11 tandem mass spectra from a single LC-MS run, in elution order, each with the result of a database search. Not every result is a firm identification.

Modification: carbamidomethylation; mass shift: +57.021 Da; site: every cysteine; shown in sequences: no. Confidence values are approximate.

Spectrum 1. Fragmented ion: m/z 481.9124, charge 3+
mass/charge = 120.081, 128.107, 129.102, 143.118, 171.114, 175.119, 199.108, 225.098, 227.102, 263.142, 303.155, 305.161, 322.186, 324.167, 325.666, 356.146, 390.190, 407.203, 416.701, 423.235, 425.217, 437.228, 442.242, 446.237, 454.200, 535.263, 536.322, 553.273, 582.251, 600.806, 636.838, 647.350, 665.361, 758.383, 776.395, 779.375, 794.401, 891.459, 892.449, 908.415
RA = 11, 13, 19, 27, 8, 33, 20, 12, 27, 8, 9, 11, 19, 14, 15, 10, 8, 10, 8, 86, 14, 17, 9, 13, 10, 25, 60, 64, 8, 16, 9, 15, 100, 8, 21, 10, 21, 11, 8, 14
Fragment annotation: y1 +R at 175.119, y2 +F at 322.186, y3 +T at 423.235, y4 +I at 536.322, y5 +E at 665.361, y6 +E at 794.401, y7 +P at 891.459, y7 2+ at 446.237, b4 at 425.217, b5 +Q at 553.273, b6 2+ +P at 325.666, b7 +E at 779.375, b7 2+ at 390.190, b8 +E at 908.415, y2-NH3 at 305.161, y5-H2O at 647.350, y6-H2O at 776.395, y7-H2O 2+ at 437.228, b4-H2O at 407.203, b5-H2O at 535.263, internal PE-CO at 199.108, internal SH at 225.098, internal PE at 227.102, internal PEE at 356.146, imm F at 120.081
Ranking:
#1 ISHSQPEEITFR (confidence 0.75)

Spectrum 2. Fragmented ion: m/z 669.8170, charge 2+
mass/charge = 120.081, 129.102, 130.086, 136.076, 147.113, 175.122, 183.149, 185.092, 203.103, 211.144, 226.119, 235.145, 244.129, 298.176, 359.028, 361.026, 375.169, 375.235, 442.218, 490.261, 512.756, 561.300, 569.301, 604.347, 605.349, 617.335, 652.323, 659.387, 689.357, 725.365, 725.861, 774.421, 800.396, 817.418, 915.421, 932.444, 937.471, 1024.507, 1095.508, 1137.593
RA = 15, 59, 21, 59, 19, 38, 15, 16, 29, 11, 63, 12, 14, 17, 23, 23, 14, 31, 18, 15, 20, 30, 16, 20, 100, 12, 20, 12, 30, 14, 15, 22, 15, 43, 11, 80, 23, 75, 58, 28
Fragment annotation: y1 +R at 175.122, y3 +SI at 375.235, y4 +D at 490.261, y5 +A at 561.300, y6 +Q at 689.357, y7 +Q at 817.418, y8 +N[Deamidated] at 932.444, y9 +Y at 1095.508, b3 +GSV at 244.129, y7-NH3 at 800.396, y8-NH3 at 915.421, b3-H2O at 226.119, imm Y at 136.076
Ranking:
#1 GSVYN[Deamidated]QQADSIR (confidence 0.99)
Modifications: deamidation on N5 | Precursor mass error: -1.3 ppm | Explained intensity: 42% | Cleavages seen: 8 of 11

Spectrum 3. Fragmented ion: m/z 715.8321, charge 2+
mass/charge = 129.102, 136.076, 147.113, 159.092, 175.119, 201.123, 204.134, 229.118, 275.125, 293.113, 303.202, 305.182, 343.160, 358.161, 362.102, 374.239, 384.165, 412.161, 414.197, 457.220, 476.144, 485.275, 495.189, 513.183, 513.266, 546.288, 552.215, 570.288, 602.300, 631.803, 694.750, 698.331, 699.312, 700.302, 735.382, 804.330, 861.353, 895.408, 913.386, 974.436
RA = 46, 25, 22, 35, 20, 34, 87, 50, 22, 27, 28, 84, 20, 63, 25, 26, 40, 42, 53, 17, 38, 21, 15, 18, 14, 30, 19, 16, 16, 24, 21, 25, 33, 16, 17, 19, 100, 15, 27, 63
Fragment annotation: y1 +R at 175.119, y7 at 804.330, y8 +G at 861.353, y9 +I at 974.436, b2 +VE at 229.118, b3 +E at 358.161, a2 at 201.123
Ranking:
#1 VEEVIGGGPECQ[Deamidated]R (confidence 0.90)
Modifications: deamidation on Q12 | Precursor mass error: -0.8 ppm | Explained intensity: 27% | Cleavages seen: 6 of 12 | Protein match: Fibrinogen C-terminal domain-containing protein (fga, A0A8C4DM08) | Protein positions: 358-370 | Species: Dicentrarchus labrax

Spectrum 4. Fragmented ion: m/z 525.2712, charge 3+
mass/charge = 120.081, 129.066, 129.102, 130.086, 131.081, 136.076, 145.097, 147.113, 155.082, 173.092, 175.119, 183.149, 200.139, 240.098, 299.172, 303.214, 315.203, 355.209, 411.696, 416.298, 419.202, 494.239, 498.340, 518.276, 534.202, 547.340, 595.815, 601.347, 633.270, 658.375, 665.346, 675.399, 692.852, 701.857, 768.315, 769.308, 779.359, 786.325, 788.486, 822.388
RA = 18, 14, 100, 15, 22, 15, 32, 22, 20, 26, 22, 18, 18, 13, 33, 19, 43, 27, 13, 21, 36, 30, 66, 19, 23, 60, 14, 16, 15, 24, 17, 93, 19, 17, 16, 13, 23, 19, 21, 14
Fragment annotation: y1 +K at 147.113, y2 +R at 303.214, y3 +I at 416.298, y4 +M at 547.340, y5 +Q at 675.399, y6 +L at 788.486, y10 2+ at 595.815, b2 +AT at 173.092, b8 at 786.325, y1-H2O at 129.102, y1-NH3 at 130.086, y3-NH3 2+ at 200.139, y5-NH3 at 658.375, y12-NH3 2+ at 692.852, b2-H2O at 155.082, b8-H2O at 768.315, b8-NH3 at 769.308, a2 at 145.097
Ranking:
#1 ATQT[Dehydrated]ADDTLQMIRK (confidence 0.65)
#2 AT[Dehydrated]QTADDTLQMIRK (confidence 0.15)
The doubt is over which residue is modified.

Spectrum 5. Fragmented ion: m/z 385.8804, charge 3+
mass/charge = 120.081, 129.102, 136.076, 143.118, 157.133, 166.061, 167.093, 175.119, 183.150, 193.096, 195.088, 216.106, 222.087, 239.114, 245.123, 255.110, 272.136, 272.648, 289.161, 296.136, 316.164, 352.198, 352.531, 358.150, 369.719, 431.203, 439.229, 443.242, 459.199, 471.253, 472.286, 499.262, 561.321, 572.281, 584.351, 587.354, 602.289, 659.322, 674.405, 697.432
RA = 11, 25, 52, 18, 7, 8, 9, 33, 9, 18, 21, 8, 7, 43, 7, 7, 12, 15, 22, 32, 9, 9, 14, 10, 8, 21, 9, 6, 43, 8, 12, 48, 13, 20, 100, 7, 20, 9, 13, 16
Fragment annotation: y1 +R at 175.119, y2 +N at 289.161, y5 +LS[Dehydrated]L at 584.351, y6 +I at 697.432, y9 3+ +HGY at 352.198, b2 +TH at 239.114, b3 +G at 296.136, b4 +Y at 459.199, b5 +I at 572.281, y2-NH3 at 272.136, a4 at 431.203, internal HG-CO at 167.093, internal HG at 195.088, internal HGY at 358.150, imm Y at 136.076
Ranking:
#1 THGYILS[Dehydrated]LNR (confidence 0.85)
Modifications: dehydration on S7 | Precursor mass error: -0.2 ppm | Explained intensity: 58% | Cleavages seen: 7 of 9

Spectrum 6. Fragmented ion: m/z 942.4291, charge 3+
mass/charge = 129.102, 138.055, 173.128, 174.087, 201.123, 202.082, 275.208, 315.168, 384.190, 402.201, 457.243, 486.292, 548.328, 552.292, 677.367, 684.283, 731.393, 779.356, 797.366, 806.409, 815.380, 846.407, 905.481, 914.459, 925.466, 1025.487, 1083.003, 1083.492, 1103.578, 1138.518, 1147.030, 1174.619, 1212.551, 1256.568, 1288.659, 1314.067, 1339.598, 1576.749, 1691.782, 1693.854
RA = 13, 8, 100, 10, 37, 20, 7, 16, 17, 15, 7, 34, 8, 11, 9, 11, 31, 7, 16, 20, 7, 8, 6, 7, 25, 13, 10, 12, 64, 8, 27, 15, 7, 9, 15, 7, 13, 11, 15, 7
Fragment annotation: y2 +KK at 275.208, y4 +CL at 548.328, y5 +E at 677.367, y6 +E at 806.409, y7 +V at 905.481, y9 +PT at 1103.578, y9 2+ at 552.292, y10 +A at 1174.619, y11 +N at 1288.659, y13 +CQ at 1576.749, y14 +D at 1691.782, y18 2+ at 1025.487, y19 2+ +D at 1083.003, y21 2+ +GA at 1147.030, y22 2+ +M at 1212.551, b2 +SI at 201.123, b3 +N at 315.168, b4 +S at 402.201, y1-H2O at 129.102, y21-NH3 2+ at 1138.518, b4-H2O at 384.190, a2 at 173.128, internal NS-CO at 174.087, internal NS at 202.082
Ranking:
#1 SINSMGADGTTVDCQNAPTVEECLKK (confidence 0.99)
Modifications: only the fixed ones | Precursor mass error: -0.8 ppm | Explained intensity: 69% | Cleavages seen: 16 of 25

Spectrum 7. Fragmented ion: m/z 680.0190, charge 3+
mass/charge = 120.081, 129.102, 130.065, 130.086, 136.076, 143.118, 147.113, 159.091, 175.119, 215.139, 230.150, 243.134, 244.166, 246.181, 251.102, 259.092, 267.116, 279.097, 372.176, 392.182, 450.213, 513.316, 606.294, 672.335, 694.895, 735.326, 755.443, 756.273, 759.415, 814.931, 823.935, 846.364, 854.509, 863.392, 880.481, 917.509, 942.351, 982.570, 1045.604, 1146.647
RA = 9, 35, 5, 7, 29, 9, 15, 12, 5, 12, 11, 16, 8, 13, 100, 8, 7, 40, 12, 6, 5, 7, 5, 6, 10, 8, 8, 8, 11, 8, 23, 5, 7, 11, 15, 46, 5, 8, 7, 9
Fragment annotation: y1 +K at 147.113, y2 +V at 246.181, y8 at 917.509, y9 +K at 1045.604, y10 +T at 1146.647, y12 2+ +LQ[Deamidated] at 694.895, y13 2+ +E at 759.415, y14 2+ +E at 823.935, y15 2+ +I at 880.481, b2 +DY at 279.097, b3 +I at 392.182, y1-H2O at 129.102, y1-NH3 at 130.086, y14-H2O 2+ at 814.931, a2 at 251.102, internal IE-CO at 215.139, internal TK at 230.150, internal IE at 243.134, internal EE at 259.092, internal IEE at 372.176, internal PEFQAV at 672.335, imm F at 120.081, imm Y at 136.076
Ranking:
#1 DYIEELQ[Deamidated]TKPEFQAVVK (confidence 0.95)
Modifications: deamidation on Q7 | Precursor mass error: +2.2 ppm | Explained intensity: 79% | Cleavages seen: 9 of 16 | Protein match: Apolipoprotein A-II (apoa2, A0A8P4KSP4) | Protein positions: 73-89 | Species: Dicentrarchus labrax

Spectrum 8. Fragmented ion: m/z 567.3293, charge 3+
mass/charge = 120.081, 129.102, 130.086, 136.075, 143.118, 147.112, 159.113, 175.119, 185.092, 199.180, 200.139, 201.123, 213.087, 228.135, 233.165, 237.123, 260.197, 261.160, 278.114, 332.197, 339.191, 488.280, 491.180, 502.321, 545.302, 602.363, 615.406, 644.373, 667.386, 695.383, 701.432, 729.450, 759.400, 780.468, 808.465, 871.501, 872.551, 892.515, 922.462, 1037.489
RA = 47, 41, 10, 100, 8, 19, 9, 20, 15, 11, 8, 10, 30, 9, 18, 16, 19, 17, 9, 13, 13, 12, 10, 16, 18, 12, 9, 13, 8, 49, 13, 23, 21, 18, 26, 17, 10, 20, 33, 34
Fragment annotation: y1 +K at 147.112, y2 +I at 260.197, y4 +IE at 502.321, y5 +I at 615.406, y6 +N at 729.450, y7 +Y at 892.515, b6 at 695.383, b7 +L at 808.465, y1-H2O at 129.102, y1-NH3 at 130.086, b6-H2O 2+ at 339.191, a6 at 667.386, a7 at 780.468, imm Y at 136.075
Ranking:
#1 [Acetyl]-LRPASQLYNIIEIK (confidence 0.70)

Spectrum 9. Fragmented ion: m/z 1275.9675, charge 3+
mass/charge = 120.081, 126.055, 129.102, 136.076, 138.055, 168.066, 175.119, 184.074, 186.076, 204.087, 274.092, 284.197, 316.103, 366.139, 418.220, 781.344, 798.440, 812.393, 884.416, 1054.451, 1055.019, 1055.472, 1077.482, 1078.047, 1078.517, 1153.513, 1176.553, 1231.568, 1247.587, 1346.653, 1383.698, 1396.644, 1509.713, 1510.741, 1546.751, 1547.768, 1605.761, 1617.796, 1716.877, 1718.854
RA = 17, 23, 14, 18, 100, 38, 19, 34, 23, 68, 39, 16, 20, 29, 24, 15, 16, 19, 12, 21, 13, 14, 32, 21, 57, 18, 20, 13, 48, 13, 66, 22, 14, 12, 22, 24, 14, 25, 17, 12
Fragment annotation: y6 at 812.393, y11 at 1383.698, y12 +Y at 1546.751, y13 +A at 1617.796, y14 +V at 1716.877, b7 at 781.344, b10 +SGE at 1054.451, b11 +V at 1153.513, b14 +SGV at 1396.644, b15 +L at 1509.713, b18 2+ +SNG at 884.416, y1-H2O at 129.102, internal IVA at 284.197, imm F at 120.081, imm Y at 136.076
Ranking:
#1 ANHDTELSGEVSGVLSNGINIVAYPVEFVFEFQNK via the M+2 peak (confidence 0.85)
Modifications: none | Explained intensity: 30% | Cleavages seen: 11 of 34 | Protein match: Vitellogenin domain-containing protein (apobb.1, A0A8C4GX89) | Protein positions: 2841-2875 | Species: Dicentrarchus labrax

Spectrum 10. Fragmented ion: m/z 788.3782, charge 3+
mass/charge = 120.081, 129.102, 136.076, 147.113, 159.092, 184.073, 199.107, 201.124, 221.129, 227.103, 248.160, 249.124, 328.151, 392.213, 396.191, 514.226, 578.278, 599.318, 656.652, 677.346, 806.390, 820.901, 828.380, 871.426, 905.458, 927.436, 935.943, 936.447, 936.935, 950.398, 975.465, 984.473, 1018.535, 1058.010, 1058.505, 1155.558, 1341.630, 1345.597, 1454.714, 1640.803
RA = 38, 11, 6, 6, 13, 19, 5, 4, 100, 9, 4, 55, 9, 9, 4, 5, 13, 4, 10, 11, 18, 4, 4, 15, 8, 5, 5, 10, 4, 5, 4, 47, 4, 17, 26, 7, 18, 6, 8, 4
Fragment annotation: no assignments
Ranking: none found

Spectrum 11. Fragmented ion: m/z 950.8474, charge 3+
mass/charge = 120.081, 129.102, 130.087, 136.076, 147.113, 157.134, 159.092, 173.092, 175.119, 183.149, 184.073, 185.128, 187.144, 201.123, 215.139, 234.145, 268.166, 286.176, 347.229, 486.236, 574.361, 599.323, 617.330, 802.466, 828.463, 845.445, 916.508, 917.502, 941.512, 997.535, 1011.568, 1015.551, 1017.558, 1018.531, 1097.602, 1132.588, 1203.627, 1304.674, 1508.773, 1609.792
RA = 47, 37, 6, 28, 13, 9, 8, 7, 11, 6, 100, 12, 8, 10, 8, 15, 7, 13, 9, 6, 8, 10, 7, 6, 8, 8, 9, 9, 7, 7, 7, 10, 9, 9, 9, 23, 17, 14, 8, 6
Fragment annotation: y1 +K at 147.113, y2 +S at 234.145, y3 +L at 347.229, y5 +NL at 574.361, y7 +DL at 802.466, y8 +N at 916.508, y9 +T at 1017.558, y10 +N[Deamidated] at 1132.588, y11 +A at 1203.627, y12 +T at 1304.674, y14 +GF at 1508.773, y15 +T at 1609.792, b2 +IA at 185.128, b3 +T at 286.176, b6 +MSI at 617.330, b8 +LD at 845.445, b10 +IG at 1015.551, y1-H2O at 129.102, y1-NH3 at 130.087, b3-H2O at 268.166, b5-H2O at 486.236, b6-H2O at 599.323, b10-H2O at 997.535, a2 at 157.134, internal AT at 173.092, internal LT-CO at 187.144, internal SI at 201.123, internal LT at 215.139, imm F at 120.081
Ranking:
#1 IATMSILDIGLLTGFTAN[Deamidated]TNDLNLLSK (confidence 0.85)
#2 IATMSILDIGLLTGFTANTN[Deamidated]DLNLLSK (confidence 0.10)
The doubt is over which residue is modified.
Modifications: deamidation on N18 | Precursor mass error: +3.8 ppm | Explained intensity: 63% | Cleavages seen: 17 of 26 | Protein match: Complement C3 (LOC127354389, A0A8C4HN87) | Protein positions: 1369-1395 | Species: Dicentrarchus labrax

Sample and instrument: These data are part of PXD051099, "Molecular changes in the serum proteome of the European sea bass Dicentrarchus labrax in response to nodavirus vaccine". The sample derives from Dicentrarchus labrax. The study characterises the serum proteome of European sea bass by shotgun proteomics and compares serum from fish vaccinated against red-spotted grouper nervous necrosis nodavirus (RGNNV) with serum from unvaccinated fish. Sample conditions: material: blood serum. Cleavage enzyme: trypsin. The mass spectrometer used for acquisition was Orbitrap Exploris 480.